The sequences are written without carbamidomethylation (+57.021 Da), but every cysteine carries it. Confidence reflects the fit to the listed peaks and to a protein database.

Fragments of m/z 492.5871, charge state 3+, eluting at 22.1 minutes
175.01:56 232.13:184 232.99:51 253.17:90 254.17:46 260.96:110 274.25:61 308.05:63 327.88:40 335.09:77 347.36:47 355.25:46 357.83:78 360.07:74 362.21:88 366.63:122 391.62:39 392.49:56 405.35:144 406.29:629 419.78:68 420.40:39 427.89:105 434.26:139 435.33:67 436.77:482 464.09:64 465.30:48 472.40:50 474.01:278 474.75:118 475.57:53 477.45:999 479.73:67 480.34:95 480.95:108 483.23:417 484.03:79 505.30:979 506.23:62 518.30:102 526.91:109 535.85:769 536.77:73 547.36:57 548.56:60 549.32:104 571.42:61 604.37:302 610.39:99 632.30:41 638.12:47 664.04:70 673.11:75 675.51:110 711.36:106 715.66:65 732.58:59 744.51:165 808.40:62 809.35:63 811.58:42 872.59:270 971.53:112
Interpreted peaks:
335.09,y2
406.29,y3
505.30,y4
253.17,y4++
604.37,y5
366.63,y6++
479.73,y8++
518.30,b4
744.51,b6
872.59,b7
436.77,b7++
971.53,b8
535.85,b9++
571.42,b10++
427.89,b7-H2O++
477.45,b8-H2O++
526.91,b9-H2O++
506.23,y4 isotope
Matches:
* RPYTPEQVVACR - confident
Mods: only the fixed ones
Error: +3.0 ppm
Explained intensity: 58%
Bonds covered: 6 of 11
Peptide ends: one end was not made by the enzyme
Order not shown by the fragments: R1-T4, P5-E6, C11-R12

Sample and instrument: Experimental condition: organism: Thraustochytrium sp; strain: ATCC 26185; material: cells; treatment: NaCl 0 g/L. The peptides result from digestion with trypsin. Fragment ions were generated by CID. Fragment masses are of low resolution, good to about 0.5 m/z.